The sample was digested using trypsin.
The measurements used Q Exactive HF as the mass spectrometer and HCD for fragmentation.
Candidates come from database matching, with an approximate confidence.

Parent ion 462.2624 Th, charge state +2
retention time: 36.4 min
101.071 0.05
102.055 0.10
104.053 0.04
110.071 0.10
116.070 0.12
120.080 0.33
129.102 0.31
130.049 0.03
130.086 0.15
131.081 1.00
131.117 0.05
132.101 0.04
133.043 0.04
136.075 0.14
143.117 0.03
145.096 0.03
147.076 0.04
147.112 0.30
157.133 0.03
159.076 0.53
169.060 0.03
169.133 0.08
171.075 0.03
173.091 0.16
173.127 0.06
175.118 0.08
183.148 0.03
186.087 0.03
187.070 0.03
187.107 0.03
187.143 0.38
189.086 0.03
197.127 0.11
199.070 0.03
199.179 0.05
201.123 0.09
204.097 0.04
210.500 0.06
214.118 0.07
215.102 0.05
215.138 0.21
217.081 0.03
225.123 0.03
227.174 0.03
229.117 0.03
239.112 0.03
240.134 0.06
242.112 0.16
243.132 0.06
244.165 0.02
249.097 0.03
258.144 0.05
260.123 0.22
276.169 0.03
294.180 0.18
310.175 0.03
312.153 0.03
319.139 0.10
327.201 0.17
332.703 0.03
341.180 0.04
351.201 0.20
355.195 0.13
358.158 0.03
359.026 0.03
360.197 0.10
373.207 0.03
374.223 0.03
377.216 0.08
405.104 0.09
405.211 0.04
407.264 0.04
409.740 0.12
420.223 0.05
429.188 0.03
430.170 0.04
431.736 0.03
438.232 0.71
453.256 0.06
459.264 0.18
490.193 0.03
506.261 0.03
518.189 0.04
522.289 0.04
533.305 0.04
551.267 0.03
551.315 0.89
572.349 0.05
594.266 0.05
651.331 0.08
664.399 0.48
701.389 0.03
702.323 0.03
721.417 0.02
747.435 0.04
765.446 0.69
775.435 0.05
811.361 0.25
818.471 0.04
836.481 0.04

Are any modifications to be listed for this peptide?
No, nothing to report.

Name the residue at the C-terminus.
The residue is lysine (K).

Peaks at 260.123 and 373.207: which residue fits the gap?
Difference 113.084, in line with leucine or isoleucine (L/I) (residue mass 113.084).

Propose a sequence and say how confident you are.
* SATLLSGFK: 99%

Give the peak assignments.
131.08 a2, 551.32 y5, 438.23 y4, 765.45 y7, 159.08 b2, 664.40 y6, 187.14 int TL-28, 120.08 Imm-F, 129.10 y1-18, 147.11 y1, 260.12 b3, 215.14 int TL, 351.20 y3, 294.18 y2, 242.11 b3-18, 173.09 int AT, 130.09 y1-17, 355.20 b4-18, 409.74 y8-18^2, 197.13 int TL-18, 201.12 int LS, 453.26 parent-18^2, 173.13 int LS-28, 240.13 int LSG-18, 199.18 int LL-28, 258.14 int LSG, 420.22 y4-18, 818.47 y8-18, 747.44 y7-18, 836.48 y8, 405.21 int LSGF, 533.31 y5-18, 374.22 y7-18^2, 276.17 y2-18, 227.17 int LL, 373.21 b4, 332.70 y6^2, 145.10 int AT-28

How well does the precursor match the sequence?
The theoretical value, m/z 462.2635, yields a relative error of -2.3 ppm.

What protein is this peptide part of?
glutamate carboxypeptidase II (LOC116305801, A0A6P8IWW8, Actinia tenebrosa), residues 604 to 612; the same sequence is also encoded elsewhere (other genes: 1).

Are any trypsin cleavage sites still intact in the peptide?
Missed cleavages: none.